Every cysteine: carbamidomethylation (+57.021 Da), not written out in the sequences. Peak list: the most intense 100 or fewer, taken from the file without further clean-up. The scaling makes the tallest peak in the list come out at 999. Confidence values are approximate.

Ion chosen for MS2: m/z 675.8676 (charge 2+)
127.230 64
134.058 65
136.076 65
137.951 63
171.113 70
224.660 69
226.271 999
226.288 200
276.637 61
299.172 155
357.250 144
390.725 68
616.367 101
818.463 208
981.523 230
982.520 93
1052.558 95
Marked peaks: 136.076 imm(Y), 171.113 b2+, 299.172 b3+, 357.250 y3+, 616.367 y6+, 818.463 y8+, 981.523 y9+, 982.520 y9+ isotope, 1052.558 y10+
Assignment: IGQAYTTGTTPLK, 99%
Elemental formula: C60H99N15O20
Error: +1.2 ppm
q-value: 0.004
Observed mass: 1349.721 Da
Cleavage: one end was not made by the enzyme

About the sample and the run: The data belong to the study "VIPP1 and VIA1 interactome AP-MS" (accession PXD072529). Organisms in this study: Synechocystis sp. PCC 6803 and Chlamydomonas reinhardtii. The sample: extract: co-immunoprecipitation eluate, in-gel trypsin digest. The proteins had been digested by trypsin. Peptide fragmentation: HCD.